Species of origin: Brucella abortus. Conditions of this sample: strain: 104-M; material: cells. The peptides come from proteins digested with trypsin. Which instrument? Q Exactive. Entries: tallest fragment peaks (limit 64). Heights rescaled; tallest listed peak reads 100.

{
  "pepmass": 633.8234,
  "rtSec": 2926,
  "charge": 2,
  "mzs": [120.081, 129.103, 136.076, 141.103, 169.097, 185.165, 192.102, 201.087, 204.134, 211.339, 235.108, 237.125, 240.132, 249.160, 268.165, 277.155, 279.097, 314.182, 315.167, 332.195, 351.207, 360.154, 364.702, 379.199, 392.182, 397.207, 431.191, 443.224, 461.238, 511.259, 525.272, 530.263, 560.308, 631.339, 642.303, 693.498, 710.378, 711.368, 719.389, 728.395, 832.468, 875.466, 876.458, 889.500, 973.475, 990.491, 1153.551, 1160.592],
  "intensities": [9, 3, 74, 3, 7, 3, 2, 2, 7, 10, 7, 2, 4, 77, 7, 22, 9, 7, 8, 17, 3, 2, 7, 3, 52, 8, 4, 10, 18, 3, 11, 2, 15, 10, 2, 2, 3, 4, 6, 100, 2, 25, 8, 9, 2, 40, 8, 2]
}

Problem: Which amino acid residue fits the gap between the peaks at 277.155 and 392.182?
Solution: The gap comes to 115.027. The residue that fits is aspartate (D), residue mass 115.027.

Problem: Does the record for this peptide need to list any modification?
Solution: The answer is no.

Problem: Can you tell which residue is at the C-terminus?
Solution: Lysine, i.e. K.

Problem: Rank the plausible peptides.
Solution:
1) LYDFPAVEQGK (very high, 99%)

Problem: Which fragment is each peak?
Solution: 120.081: F immonium, 129.103: y1-18, 136.076: Y immonium, 141.103: int. PA-28, 169.097: int. PA, 204.134: y2, 249.160: a2, 268.165: int. PAV, 277.155: b2, 279.097: int. YD, 314.182: y3-18, 315.167: y3-17, 332.195: y3, 360.154: int. DFP, 364.702: y7^2, 392.182: b3, 397.207: int. PAVE, 431.191: int. DFPA, 443.224: y4-18, 461.238: y4, 525.272: int. PAVEQ, 560.308: y5, 631.339: y6, 710.378: y7-18, 711.368: y7-17, 728.395: y7, 875.466: y8, 973.475: y9-17, 990.491: y9, 1153.551: y10